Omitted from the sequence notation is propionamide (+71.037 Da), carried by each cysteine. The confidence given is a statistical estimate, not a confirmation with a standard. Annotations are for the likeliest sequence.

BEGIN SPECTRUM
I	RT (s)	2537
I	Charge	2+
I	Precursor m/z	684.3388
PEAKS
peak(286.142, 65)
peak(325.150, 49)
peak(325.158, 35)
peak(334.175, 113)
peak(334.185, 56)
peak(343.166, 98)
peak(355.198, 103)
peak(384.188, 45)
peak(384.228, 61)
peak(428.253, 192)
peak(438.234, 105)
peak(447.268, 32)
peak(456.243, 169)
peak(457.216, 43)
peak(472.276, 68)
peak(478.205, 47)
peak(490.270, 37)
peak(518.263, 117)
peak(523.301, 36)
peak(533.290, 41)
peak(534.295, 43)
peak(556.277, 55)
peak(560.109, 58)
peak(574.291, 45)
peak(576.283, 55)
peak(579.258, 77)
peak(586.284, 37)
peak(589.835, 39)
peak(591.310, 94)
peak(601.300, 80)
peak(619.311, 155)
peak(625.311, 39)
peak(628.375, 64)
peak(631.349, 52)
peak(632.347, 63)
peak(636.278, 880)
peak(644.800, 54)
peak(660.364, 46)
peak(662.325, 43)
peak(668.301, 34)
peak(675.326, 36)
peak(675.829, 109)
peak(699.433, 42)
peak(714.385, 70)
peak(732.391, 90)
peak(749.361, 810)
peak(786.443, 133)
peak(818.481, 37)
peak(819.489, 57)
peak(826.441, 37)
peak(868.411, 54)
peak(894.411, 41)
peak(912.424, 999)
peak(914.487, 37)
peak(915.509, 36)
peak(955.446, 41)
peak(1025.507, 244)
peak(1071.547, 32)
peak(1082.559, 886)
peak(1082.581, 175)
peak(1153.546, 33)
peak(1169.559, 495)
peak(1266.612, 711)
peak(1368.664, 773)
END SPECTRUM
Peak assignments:
478.205 y3 +CER
579.258 y4 +T
636.278 y5 +G
749.361 y6 +L
912.424 y7 +Y
1025.507 y8 +L
1169.559 y10 +SG
1266.612 y11 +P
286.142 b3 +TPS
343.166 b4 +G
456.243 b5 +L
619.311 b6 +Y
732.391 b7 +L
894.411 y7-H2O
576.283 y10-H2O^2
325.150 b4-H2O
438.234 b5-H2O
601.300 b6-H2O
714.385 b7-H2O
428.253 a5
591.310 a6
675.326 precursor-H2O^2
675.829 precursor-NH3^2
334.175 GLY internal
355.198 PSGL internal
518.263 PSGLY internal
Likeliest peptide: TPSGLYLGTCER (secure, 99%)
Modifications: only the fixed ones
Precursor error: +5.8 ppm
Explained intensity: 63%
Backbone bonds with an ion: 9 of 11
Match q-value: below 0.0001
Protein match: Basement membrane-specific heparan sulfate proteoglycan core protein (HSPG2, P98160)
Position in protein: 1147-1158
Organism: Homo sapiens
Order not fixed by the main ion series: C10-R12

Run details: The material is from Homo sapiens. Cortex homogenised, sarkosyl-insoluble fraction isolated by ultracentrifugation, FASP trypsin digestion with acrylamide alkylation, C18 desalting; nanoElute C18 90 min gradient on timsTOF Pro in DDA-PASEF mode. The sample: material: cerebral cortex; clinical group: Alzheimer disease; extract: sarkosyl-insoluble fraction. The digestion used trypsin. Recorded on timsTOF Pro.